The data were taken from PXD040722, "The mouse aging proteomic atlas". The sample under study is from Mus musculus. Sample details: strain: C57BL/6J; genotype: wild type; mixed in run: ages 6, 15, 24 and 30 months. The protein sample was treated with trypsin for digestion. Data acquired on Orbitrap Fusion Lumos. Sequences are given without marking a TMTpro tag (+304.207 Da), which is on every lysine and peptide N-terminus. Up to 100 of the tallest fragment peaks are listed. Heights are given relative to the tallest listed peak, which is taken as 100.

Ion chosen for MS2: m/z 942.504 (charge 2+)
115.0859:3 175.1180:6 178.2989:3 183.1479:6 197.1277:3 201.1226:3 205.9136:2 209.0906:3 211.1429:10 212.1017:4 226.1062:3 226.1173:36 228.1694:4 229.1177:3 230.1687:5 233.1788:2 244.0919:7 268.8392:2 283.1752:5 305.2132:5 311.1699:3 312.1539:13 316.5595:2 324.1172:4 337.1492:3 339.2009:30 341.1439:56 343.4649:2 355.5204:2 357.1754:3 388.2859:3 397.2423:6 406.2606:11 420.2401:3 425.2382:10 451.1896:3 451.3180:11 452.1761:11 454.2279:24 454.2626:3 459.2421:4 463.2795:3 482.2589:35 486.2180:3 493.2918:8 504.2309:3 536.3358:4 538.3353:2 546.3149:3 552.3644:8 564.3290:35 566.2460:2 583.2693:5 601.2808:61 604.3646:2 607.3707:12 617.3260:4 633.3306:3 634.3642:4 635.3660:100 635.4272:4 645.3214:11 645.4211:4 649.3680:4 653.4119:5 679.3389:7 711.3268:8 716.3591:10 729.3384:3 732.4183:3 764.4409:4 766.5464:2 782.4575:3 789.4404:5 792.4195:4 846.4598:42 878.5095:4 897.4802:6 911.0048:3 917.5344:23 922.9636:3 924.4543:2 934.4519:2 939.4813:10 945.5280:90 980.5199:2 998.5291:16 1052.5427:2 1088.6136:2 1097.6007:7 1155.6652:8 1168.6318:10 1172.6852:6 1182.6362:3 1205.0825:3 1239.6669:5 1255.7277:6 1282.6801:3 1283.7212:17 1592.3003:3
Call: TSAAPGGVPLQPQDLE
Chance of being right: 99%
Bonds covered: 11 of 15; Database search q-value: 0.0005; Organism: Mus musculus
Peak assignments:
  183.1479 internal-PL-CO
  197.1277 internal-VP
  201.1226 internal-DL-CO
  211.1429 internal-PL
  212.1017 internal-PGG
  226.1173 internal-QP
  229.1177 internal-DL
  244.0919 internal-QD
  305.2132 cleaved tag
  311.1699 internal-PGGV
  339.2009 internal-PLQ
  341.1439 internal-PQD
  357.1754 internal-QDL
  406.2606 b1
  454.2279 internal-PQDL
  486.2180 y4-H2O
  493.2918 b2
  504.2309 y4
  536.3358 a3
  546.3149 b3-H2O
  564.3290 b3
  583.2693 y5-H2O
  601.2808 y5
  607.3707 a4
  635.3660 b4
  679.3389 internal-PLQPQD
  711.3268 y6-H2O
  729.3384 y6
  732.4183 b5
  789.4404 b6
  846.4598 b7
  917.5344 a8
  939.4813 y8
  945.5280 b8
  1155.6652 b10
  1255.7277 a11
  1283.7212 b11